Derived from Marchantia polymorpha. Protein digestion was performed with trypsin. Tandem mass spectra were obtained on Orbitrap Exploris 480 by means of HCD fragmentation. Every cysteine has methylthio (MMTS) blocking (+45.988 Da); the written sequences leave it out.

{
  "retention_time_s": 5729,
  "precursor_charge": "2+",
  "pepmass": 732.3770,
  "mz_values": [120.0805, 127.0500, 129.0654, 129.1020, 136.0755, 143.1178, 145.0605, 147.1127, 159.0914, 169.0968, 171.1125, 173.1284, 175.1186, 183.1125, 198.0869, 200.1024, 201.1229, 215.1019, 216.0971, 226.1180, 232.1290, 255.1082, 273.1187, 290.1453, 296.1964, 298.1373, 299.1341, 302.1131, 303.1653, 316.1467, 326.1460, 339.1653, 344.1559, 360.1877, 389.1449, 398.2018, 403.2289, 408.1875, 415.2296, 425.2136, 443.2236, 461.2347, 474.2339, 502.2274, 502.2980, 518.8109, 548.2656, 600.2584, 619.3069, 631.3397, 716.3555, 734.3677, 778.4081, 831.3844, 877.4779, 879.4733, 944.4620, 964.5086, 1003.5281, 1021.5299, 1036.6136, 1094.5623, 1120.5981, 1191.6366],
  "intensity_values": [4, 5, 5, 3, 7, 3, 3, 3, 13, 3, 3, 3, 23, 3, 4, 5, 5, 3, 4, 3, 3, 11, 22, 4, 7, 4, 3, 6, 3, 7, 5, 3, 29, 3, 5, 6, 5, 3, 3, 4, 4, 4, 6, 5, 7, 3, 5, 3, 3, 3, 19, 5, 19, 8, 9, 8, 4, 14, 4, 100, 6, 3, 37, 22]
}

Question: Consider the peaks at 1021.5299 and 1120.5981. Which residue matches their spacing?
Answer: The gap comes to 99.0682. The residue that fits is valine (V), residue mass 99.0684.

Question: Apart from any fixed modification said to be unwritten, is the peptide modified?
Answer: No, none to report.

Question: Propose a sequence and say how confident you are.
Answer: GSQAVGSVFEVLDR
Estimated confidence: confident

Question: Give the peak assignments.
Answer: immonium F 120.0805; b2-H2O 127.0500; int AV-CO 143.1178; b2 145.0605; int AV 171.1125; y1 175.1186; int SQ-H2O 198.0869; int QA 200.1024; int SQ 216.0971; b3-H2O 255.1082; b3 273.1187; y2 290.1453; b4-H2O 326.1460; b4 344.1559; y3 403.2289; a5 415.2296; b5-H2O 425.2136; b5 443.2236; y4 502.2980; y5 631.3397; y6 778.4081; y7 877.4779; y8 964.5086; y9-H2O 1003.5281; y9 1021.5299; y10 1120.5981; y11 1191.6366

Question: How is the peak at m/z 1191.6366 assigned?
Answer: m/z 1191.6366, ion y11, the last 11 residues (AVGSVFEVLDR), charge 1+.

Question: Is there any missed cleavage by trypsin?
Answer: Missed cleavages: none.

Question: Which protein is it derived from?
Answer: Uncharacterized protein (Mp_3g11830, A0AAF6AZU5), residues 1031 to 1044; number of other genes with the same peptide: 1.

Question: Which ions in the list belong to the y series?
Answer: y1, y2, y3, y4, y5, y6, y7, y8, y9, y10 and y11.